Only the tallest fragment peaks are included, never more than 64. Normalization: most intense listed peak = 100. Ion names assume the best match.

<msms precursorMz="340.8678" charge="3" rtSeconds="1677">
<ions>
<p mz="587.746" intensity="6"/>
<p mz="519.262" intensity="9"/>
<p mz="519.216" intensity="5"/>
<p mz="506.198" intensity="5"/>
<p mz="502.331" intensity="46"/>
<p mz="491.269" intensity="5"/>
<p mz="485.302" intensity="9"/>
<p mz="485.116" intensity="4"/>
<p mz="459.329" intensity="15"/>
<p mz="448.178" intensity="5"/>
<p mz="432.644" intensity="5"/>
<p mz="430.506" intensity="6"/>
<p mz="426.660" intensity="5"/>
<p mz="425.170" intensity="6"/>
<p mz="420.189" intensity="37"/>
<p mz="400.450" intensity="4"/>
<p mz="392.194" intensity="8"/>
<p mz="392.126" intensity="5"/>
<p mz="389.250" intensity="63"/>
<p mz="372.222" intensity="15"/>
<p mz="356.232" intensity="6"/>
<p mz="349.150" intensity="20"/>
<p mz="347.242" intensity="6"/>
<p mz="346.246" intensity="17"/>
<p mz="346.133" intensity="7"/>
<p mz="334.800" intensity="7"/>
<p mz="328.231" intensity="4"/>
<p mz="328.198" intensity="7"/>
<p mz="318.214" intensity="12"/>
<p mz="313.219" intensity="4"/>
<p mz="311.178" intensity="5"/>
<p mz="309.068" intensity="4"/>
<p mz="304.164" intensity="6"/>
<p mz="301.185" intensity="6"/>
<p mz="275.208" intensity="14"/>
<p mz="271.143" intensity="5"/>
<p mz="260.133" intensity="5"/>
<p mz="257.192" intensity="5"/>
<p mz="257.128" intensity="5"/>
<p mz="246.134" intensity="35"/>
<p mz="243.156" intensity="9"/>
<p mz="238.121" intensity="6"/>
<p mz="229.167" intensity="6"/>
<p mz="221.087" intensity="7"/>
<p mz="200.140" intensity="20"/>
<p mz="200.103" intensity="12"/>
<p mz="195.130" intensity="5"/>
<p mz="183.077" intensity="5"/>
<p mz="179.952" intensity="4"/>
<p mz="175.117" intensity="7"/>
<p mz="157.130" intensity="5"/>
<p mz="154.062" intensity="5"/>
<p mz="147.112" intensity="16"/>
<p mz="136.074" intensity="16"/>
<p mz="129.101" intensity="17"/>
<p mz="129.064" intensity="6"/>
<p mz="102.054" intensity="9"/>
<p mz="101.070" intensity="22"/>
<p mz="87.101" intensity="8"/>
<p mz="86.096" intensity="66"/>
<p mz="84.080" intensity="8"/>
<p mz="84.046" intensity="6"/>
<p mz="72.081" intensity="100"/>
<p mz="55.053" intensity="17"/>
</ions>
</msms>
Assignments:
- imm V, 72.081
- imm Q-NH3, 84.046
- imm K-NH3, 84.080
- imm L/I, 86.096
- imm L/I M+1, 87.101
- imm Q, 101.070
- y1-H2O, 129.101
- imm Y, 136.074
- y1, 147.112
- y3++, 195.130
- QA internal, 200.103
- y4-NH3++, 243.156
- y2-NH3, 301.185
- y2, 318.214
- b3, 349.150
- y3-NH3, 372.222
- y3, 389.250
- a4, 392.194
- b4, 420.189
- y4-NH3, 485.302
- y4, 502.331
- b5, 519.262
Putative peptide: YGQAVIAK(+43.01)K 0.90
Chemical formula: C46H77N13O13
Calculated monoisotopic mass: 1019.5764 Da
Intensity explained: 62%
Backbone bonds with an ion: 6 of 8
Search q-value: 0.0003
Organism: Haloferax mediterranei

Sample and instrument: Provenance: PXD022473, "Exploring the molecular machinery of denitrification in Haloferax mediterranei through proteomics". Origin (species): Haloferax mediterranei ATCC 33500. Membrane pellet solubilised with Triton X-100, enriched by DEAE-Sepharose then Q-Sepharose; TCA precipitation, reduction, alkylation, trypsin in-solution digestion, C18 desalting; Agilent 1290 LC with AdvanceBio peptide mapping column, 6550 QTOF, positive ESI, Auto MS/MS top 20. Sample conditions: strain: R-4 (ATCC 33500); material: membrane fraction (detergent micelles); genotype: wild type; treatment: anaerobic with 50 mM nitrate (denitrifying); time: 6 days anaerobic incubation; medium: 20% salt water with 0.5% yeast extract; extract: Triton X-100 solubilised membrane proteins; method: reversed-phase peptide LC, positive ESI QTOF, Auto MS/MS. The protease here was trypsin. Fragmented by CID.